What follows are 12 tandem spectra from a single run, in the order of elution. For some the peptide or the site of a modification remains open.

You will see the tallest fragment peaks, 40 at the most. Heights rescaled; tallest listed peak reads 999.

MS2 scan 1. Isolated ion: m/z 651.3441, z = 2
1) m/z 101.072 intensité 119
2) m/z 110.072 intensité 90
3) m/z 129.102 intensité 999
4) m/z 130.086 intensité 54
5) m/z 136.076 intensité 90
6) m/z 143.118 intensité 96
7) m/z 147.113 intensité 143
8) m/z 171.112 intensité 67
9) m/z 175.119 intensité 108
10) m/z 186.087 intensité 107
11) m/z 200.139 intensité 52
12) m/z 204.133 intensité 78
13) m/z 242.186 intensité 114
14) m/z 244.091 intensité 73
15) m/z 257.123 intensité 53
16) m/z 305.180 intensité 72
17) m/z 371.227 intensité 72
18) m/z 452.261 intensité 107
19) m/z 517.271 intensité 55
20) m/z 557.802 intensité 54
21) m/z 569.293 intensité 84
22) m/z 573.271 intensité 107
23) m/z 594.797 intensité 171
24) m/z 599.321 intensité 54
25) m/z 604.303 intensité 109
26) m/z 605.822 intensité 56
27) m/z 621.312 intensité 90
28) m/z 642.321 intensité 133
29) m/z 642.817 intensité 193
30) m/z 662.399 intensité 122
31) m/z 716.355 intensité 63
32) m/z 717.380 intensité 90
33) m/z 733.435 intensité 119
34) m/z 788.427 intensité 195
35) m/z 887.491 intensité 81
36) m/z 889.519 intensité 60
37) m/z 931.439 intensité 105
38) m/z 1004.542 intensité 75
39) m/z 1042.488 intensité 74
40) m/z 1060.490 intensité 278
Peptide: GTQQVAISPSTGR
Probability correct: 90%
Molecular formula: C53H92N18O20 | Precursor mass error: +0.1 ppm | Measured neutral mass: 1300.674 Da | Order taken from the database: G1-Q4, P9-G12
Identified fragments: 101.072 imm. Q, 175.119 y1, 517.271 y5, 604.303 y6, 717.380 y7, 788.427 y8, 887.491 y9

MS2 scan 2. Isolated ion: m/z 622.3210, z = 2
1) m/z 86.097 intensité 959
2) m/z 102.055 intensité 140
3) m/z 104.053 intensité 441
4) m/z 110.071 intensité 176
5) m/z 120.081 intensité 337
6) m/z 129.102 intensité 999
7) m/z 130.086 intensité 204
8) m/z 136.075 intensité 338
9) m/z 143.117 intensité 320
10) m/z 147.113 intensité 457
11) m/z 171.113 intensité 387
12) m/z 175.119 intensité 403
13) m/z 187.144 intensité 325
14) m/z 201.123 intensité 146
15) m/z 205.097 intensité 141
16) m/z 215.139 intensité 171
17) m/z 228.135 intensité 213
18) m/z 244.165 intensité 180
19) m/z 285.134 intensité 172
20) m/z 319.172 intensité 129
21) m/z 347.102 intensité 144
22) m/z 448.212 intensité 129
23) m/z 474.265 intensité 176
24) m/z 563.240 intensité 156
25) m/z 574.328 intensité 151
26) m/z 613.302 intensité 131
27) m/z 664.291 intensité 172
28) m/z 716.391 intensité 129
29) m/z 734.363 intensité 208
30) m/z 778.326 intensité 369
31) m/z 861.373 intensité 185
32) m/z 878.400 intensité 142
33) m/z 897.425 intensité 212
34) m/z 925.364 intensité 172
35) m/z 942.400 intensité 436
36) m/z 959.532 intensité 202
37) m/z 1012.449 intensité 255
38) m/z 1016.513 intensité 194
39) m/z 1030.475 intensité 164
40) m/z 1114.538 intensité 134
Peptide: LNNGEEIVAER
Probability correct: 35%
Close rivals: something unlisted - 65%
Measured neutral mass: 1242.627 Da
Identified fragments: 86.097 imm. L/I, 102.055 imm. E, 175.119 y1, 228.135 b2, 474.265 y4, 613.302 p-H2O++, 716.391 y6, 1016.513 y9

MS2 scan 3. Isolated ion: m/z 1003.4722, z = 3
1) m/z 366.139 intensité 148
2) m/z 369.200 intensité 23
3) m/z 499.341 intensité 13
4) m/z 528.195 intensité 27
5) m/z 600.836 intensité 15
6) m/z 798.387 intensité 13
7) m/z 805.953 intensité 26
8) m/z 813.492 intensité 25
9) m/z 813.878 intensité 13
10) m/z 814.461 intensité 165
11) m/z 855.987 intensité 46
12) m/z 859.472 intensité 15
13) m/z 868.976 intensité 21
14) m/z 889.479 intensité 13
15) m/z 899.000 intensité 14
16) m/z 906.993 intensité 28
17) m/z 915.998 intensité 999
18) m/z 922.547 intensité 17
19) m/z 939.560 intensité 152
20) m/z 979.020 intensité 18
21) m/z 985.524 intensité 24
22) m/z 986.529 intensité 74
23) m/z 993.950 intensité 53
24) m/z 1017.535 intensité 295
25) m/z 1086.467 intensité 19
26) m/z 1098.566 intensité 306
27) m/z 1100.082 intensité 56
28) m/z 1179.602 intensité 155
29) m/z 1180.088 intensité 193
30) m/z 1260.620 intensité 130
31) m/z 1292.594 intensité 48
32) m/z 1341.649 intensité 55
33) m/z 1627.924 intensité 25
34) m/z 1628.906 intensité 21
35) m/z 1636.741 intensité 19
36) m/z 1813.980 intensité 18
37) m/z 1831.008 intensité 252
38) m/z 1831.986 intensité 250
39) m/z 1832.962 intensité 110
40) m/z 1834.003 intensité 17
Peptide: no reliable match
Measured neutral mass: 3007.395 Da

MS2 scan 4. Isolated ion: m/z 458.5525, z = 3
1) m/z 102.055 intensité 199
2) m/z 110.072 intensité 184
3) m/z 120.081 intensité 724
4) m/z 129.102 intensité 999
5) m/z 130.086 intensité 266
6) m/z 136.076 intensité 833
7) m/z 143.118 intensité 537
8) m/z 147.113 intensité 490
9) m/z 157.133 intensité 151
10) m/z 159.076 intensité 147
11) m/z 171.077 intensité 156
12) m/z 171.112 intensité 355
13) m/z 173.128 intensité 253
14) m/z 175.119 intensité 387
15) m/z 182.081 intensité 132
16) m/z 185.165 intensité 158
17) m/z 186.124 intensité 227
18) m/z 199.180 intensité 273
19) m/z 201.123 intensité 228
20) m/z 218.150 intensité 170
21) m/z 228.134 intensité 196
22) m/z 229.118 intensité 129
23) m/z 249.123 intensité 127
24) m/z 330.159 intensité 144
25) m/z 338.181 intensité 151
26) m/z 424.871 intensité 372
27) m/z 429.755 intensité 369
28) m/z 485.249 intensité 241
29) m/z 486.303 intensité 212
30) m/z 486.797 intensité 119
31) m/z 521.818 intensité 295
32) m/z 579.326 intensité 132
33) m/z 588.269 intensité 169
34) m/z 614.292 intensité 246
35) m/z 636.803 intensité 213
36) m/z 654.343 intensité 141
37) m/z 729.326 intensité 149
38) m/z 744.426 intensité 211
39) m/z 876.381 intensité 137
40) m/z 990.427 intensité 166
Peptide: TPGKNFDEFYR
Probability correct: 99%
Molecular formula: C63H88N16O19 | Precursor mass error: -4.0 ppm | Measured neutral mass: 1372.636 Da | Order taken from the database: P2-K4, F6-D7
Identified fragments: 102.055 imm. E, 120.081 imm. F, 136.076 imm. Y, 171.112 a2, 175.119 y1, 228.134 a3, 338.181 y2, 424.871 y10+++, 485.249 y3, 614.292 y4, 636.803 y10++, 876.381 y6, 990.427 y7

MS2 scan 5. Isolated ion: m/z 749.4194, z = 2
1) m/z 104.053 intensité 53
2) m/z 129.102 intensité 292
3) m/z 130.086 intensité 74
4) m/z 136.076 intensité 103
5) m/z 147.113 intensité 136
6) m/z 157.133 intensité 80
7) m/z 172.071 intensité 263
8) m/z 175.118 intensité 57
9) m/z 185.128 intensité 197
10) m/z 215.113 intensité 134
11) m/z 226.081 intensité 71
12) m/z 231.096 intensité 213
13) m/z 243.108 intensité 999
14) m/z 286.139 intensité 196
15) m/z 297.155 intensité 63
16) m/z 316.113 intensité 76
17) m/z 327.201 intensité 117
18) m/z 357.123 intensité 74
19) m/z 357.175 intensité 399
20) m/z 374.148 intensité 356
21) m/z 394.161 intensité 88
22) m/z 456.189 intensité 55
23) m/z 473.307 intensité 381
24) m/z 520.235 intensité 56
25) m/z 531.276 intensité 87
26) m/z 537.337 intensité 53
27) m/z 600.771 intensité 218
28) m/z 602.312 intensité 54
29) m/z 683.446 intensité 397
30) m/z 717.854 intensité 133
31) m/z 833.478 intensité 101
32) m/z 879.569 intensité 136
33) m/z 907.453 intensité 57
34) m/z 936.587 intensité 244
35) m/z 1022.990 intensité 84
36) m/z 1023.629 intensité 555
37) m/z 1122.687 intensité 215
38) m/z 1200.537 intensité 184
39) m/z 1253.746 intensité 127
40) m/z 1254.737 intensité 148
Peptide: not identified
Measured neutral mass: 1496.824 Da
Seems to contain ions of: NGAMVSGPVPLPTKK, charge 2, m/z 748.42; its peaks: 147.113 y1, 172.071 b2, 243.108 b3, 374.148 b4, 473.307 y4, 683.446 y6, 879.569 y8, 936.587 y9, 1122.687 y11

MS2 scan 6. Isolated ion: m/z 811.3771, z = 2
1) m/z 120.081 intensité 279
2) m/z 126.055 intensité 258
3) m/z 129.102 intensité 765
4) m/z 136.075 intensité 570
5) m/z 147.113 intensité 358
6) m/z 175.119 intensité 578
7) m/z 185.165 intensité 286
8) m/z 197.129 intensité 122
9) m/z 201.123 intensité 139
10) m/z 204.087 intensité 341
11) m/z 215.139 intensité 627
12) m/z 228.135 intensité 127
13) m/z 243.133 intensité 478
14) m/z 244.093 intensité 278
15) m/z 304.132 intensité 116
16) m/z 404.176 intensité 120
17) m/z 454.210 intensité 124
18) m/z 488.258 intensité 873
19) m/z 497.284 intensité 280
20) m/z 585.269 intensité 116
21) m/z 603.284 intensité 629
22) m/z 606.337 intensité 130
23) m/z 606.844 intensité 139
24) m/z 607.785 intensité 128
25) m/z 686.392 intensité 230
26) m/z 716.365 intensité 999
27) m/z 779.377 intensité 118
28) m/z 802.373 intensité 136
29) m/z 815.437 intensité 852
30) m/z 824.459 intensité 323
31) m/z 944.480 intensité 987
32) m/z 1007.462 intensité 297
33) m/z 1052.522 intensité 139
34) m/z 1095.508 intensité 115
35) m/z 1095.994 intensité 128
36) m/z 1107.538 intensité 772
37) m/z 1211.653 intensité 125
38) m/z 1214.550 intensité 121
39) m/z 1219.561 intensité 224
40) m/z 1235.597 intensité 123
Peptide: unassigned
Measured neutral mass: 1620.740 Da

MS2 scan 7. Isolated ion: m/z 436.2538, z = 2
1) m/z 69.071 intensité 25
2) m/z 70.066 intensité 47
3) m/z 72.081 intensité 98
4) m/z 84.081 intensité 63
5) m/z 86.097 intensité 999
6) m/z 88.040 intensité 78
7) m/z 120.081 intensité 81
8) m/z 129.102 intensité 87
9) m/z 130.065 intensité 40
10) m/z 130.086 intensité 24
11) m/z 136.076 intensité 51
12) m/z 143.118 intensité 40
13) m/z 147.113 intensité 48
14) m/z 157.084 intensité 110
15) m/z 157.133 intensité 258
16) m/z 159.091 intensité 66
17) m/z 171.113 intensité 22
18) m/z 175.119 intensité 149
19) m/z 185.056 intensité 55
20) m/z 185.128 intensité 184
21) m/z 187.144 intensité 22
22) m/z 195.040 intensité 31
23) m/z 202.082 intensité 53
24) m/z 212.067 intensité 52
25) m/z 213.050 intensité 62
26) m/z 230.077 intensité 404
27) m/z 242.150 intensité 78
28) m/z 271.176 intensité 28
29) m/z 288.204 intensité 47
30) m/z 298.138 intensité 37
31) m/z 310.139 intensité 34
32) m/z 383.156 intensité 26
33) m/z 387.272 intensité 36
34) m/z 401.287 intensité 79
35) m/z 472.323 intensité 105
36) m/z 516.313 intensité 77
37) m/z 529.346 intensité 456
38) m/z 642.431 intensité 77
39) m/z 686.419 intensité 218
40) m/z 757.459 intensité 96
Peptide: DNLQILR
Probability correct: 85%
Close rivals: something unlisted - 15%
Molecular formula: C37H66N12O12 | Precursor mass error: +0.8 ppm | Measured neutral mass: 870.493 Da | Order taken from the database: D1-N2
Identified fragments: 86.097 imm. L/I, 88.040 a1, 175.119 y1, 202.082 a2, 212.067 b2-H2O, 213.050 b2-NH3, 230.077 b2, 242.150 int. LQ, 271.176 y2-NH3, 288.204 y2, 401.287 y3, 529.346 y4, 642.431 y5

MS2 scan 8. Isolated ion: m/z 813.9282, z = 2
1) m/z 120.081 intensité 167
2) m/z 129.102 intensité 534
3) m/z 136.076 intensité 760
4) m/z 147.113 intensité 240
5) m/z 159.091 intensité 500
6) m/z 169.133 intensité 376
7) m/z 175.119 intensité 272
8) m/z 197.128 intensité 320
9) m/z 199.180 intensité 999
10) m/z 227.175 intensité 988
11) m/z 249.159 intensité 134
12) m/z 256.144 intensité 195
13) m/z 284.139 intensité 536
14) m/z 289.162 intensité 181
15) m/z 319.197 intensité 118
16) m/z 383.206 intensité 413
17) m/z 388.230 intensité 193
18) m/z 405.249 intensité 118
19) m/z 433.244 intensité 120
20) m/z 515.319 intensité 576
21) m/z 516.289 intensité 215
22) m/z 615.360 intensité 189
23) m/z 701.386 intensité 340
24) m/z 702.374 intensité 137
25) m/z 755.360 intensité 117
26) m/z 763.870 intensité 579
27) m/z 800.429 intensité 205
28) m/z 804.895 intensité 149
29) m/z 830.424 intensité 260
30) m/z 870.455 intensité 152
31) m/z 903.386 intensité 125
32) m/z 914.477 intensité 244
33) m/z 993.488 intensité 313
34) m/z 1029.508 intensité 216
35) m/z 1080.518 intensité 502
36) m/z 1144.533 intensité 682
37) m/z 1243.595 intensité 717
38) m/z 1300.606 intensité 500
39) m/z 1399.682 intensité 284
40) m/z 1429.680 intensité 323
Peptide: none found
Measured neutral mass: 1625.842 Da
Seems to contain ions of: VPWVDDNGQVQVNR, charge 2, m/z 813.41; its peaks: 175.119 y1, 197.128 b2, 289.162 y2, 383.206 b3, 388.230 y3, 516.289 y4, 615.360 y5, 914.477 y8, 1029.508 y9, 1144.533 y10, 1243.595 y11, 1429.680 y12

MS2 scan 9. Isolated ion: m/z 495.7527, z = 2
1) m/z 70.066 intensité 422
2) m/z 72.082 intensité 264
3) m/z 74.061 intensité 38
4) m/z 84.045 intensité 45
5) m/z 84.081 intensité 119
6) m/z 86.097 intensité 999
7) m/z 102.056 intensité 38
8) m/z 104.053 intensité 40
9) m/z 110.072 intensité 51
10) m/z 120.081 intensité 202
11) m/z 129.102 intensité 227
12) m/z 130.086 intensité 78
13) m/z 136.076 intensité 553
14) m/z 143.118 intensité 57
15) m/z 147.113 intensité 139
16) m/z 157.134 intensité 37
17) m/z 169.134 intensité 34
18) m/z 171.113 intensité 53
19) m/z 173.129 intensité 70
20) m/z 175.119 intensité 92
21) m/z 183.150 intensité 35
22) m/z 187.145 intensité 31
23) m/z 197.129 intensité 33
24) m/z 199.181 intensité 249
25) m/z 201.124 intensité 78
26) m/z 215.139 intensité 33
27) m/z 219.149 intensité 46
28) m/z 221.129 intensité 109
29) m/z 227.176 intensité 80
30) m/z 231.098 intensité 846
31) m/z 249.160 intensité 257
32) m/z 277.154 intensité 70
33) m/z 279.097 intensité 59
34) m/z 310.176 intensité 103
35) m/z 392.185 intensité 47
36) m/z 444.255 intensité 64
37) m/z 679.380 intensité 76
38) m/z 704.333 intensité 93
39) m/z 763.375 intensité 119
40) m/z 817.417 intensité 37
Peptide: not identified
Measured neutral mass: 989.491 Da

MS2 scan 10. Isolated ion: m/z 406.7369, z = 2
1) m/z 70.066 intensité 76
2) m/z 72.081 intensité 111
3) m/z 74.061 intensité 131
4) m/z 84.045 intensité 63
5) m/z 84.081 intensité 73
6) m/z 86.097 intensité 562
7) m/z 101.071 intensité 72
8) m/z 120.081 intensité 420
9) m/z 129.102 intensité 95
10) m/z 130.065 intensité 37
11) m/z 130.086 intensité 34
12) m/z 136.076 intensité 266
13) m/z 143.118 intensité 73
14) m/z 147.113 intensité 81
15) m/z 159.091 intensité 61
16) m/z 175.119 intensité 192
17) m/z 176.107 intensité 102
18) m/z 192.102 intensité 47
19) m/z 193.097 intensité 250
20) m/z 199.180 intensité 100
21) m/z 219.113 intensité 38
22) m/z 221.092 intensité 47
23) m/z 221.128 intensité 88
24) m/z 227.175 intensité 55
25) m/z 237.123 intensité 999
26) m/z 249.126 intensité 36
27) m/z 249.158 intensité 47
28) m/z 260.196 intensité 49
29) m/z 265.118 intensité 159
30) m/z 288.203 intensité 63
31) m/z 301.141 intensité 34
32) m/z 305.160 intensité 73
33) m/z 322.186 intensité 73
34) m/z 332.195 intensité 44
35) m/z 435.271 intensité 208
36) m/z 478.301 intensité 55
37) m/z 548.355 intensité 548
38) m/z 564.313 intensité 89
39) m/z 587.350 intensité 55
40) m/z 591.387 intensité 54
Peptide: unidentified
Measured neutral mass: 811.459 Da

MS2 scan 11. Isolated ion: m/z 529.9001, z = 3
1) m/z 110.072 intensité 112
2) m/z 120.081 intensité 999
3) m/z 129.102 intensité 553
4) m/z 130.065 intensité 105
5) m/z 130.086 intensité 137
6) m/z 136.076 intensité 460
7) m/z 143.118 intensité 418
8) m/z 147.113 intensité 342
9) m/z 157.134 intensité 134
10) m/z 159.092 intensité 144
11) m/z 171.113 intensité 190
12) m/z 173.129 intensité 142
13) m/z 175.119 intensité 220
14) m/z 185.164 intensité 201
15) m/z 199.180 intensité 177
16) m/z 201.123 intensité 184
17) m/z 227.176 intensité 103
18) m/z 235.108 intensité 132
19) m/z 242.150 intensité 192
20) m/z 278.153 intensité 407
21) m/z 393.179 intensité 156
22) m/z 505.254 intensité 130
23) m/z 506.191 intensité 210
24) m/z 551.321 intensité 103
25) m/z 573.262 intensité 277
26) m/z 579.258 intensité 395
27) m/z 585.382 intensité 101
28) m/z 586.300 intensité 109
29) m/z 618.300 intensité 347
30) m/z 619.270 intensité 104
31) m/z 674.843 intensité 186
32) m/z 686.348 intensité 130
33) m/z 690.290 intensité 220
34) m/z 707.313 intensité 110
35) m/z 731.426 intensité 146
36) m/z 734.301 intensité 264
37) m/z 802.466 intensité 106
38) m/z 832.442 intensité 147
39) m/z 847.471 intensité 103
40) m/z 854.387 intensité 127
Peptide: unidentified
Measured neutral mass: 1586.678 Da

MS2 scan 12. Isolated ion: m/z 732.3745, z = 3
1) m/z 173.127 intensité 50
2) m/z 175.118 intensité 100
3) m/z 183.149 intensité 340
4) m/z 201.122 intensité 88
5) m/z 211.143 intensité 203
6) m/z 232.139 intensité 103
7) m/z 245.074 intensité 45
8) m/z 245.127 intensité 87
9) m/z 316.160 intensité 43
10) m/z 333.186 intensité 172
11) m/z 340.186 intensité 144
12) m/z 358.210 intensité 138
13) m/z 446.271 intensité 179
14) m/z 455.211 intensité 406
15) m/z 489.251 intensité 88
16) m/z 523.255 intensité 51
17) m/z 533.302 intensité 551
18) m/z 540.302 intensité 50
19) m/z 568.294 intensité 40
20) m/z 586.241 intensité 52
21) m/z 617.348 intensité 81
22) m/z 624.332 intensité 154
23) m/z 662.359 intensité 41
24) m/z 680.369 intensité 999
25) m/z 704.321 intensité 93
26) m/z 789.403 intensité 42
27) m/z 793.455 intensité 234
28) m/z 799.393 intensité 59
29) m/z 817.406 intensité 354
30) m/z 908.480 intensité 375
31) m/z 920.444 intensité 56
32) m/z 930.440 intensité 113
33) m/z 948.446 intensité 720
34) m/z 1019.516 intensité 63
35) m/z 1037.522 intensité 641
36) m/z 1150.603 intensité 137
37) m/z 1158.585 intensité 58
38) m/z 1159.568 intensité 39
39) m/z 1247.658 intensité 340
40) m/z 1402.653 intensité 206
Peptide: no reliable match
Measured neutral mass: 2194.102 Da

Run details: Digested with trypsin.